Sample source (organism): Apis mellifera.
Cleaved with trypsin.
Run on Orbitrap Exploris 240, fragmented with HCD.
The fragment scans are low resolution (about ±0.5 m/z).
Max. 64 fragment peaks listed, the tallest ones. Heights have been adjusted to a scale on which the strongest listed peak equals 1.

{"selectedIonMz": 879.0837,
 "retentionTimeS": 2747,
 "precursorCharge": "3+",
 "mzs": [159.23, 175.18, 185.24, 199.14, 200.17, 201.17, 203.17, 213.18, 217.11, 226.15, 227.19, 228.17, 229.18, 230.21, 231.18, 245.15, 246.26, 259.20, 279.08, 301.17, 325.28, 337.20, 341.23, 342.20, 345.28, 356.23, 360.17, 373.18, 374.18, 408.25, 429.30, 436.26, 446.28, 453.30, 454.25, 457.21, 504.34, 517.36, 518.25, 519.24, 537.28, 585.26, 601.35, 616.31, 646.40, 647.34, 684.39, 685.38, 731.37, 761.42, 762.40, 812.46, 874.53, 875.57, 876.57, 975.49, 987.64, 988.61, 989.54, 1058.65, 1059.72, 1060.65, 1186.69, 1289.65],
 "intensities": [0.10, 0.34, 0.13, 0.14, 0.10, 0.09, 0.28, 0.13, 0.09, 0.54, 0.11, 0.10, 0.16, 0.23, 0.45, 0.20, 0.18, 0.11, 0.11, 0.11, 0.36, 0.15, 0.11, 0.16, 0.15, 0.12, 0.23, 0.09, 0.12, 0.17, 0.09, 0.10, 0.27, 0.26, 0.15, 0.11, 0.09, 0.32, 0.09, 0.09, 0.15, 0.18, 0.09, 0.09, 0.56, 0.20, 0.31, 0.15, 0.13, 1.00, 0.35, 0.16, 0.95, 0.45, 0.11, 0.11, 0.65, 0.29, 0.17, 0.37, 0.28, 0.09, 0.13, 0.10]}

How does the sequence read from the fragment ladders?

The 3+ precursor ion, m/z 879.0837, has neutral mass 2634.229 Da.

y ladder, starting at 19.018 for water plus a proton, read from the C-terminus:
y1 175.18: +156.16 = R
y2 246.26: +71.08 = A
y3 345.28: +99.02 = V
y4 446.28: +101.00 = T
y5 517.36: +71.08 = A
y6 646.40: +129.04 = E
y7 761.42: +115.02 = D
y8 874.53: +113.11 = L/I
y9 987.64: +113.11 = L/I
y10 1058.65: +71.01 = A
y11 1186.69: +128.04 = K/Q
Gap from the last y ion to MH+: 1448.55 = an unresolved gap

Beginning at a proton (1.007), read the b ions from the N-terminus:
b2 231.18: +230.17 = a gap (could be D + D, or E + T, or M + V, in either order)
b3 360.17: +128.99 = E
b4 457.21: +97.04 = P
b5 585.26: +128.05 = K/Q
b6 684.39: +99.13 = V
b7 812.46: +128.07 = K/Q
b8 975.49: +163.03 = Y

Given the precursor mass, the b ion at 975.49 and the y ion at 1186.69 break bonds that are 474.06 apart: an unresolved gap

Together the steps give (230.17 Da)EP(K/Q)V(K/Q)Y(474.06 Da)(K/Q)ALLDEATVAR, with each open stretch written as its mass. Read L as L or I.

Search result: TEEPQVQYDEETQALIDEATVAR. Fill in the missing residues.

230.17: TE, 230.090 by calculation
474.06: DEET, 474.160 by calculation
Calculated mass 2634.230 Da; observed 2634.229 Da.

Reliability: secure
Ions assigned: y7 = 761.42, y8 = 874.53, y9 = 987.64, y6 = 646.40, b2 = 231.18, y8 13C = 875.57, y10 = 1058.65, y7 13C = 762.40, y1 = 175.18, y5 = 517.36, b6 = 684.39, y9 13C = 988.61, a2 = 203.17, y10 13C = 1059.72, y4 = 446.28, b3 = 360.17, y6 13C = 647.34, y2 = 246.26, b5 = 585.26, b3-H2O = 342.20, b7 = 812.46, y2-NH3 or b4²⁺ = 229.18, b6 13C = 685.38, y3 = 345.28, b2-H2O = 213.18, y11 = 1186.69, y5²⁺ = 259.20, b8 = 975.49, b4 = 457.21, y5 13C = 518.25, y4-NH3 or a4 = 429.30